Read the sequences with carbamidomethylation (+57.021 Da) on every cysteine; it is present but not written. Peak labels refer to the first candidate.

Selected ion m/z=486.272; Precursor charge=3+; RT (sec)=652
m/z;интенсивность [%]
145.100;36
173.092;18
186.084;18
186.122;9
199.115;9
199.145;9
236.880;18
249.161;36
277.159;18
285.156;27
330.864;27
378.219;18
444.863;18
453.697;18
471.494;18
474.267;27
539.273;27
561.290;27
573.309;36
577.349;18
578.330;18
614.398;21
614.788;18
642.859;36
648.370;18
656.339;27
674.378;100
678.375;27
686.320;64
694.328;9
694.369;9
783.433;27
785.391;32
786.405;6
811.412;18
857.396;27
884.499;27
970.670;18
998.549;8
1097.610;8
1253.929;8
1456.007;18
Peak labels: 561.29 = y5 | 674.38 = y6 +I | 884.50 = y8 +PL | 998.55 = y9 +N | 642.86 = y12^2+ +SAK | 678.38 = y13^2+ +A | 173.09 = b2 +TA | 573.31 = b6 | 783.43 = b8 +PL | 145.10 = a2
Leading candidate: TASAKNPLIESTPK [probable]
Mods: none
Chemical formula: C63H109N17O22
Calculated monoisotopic mass: 1455.7933 Da
Matched intensity: 35%
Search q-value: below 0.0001
Precursor neutral mass: 1455.794 Da
Residues the ladder does not order: S3-K5, P7-L8, E10-K14

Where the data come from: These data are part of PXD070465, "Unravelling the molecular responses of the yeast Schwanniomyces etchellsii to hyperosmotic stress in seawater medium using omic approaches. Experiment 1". Sample details: organism: Schwanniomyces etchellsii; strain: CECT 11406; material: yeast cells. Peptides were produced with trypsin as the protease. Acquired on TripleTOF 6600+.